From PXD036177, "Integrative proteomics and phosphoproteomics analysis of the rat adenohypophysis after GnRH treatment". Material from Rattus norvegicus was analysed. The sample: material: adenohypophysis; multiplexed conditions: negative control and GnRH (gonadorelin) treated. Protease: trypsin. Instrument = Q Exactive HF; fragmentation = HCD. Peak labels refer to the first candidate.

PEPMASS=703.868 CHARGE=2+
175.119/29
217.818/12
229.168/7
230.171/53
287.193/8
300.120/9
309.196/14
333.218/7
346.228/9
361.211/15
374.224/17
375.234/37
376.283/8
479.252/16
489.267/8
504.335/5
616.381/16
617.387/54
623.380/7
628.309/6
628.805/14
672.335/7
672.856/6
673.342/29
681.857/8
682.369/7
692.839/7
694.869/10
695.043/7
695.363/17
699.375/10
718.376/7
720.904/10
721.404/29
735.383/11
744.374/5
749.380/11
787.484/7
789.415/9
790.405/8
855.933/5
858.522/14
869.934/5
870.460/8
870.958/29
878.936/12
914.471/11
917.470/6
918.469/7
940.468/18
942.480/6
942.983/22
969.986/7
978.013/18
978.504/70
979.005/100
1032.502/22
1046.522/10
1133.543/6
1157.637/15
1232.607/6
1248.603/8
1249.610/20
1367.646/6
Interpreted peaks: y1 +R = 175.12, y3 +TV = 375.23, y7 = 790.41, y8 +Q = 918.47, y9 +Q = 1046.52, b1 +(tmt)-M = 361.21, b2 +Q = 489.27, b4 +QT = 718.38, b5 +A = 789.42, b6 +Q = 917.47, b7 +D = 1032.50, b8 +T = 1133.54, b9 +V = 1232.61, y6-NH3 = 672.34, a1 = 333.22, prec-H2O++ = 694.87, prec-NH3++ = 695.36, tag ion = 230.17
Peptide call: (tmt)-MQQTAQDTVR (99%)
Modifications: a TMT 6/10/11-plex tag on the N-terminus
Molecular formula: C54[13C]4H100N17[15N]O20S
Theoretical neutral mass: 1405.7187 Da
Cleavages seen: 9 of 9
Protein: RCG57728, isoform CRA_a (Bbip1, A6JHW9)
Location: 47-56
Organism: Rattus norvegicus
Observed mass: 1405.721 Da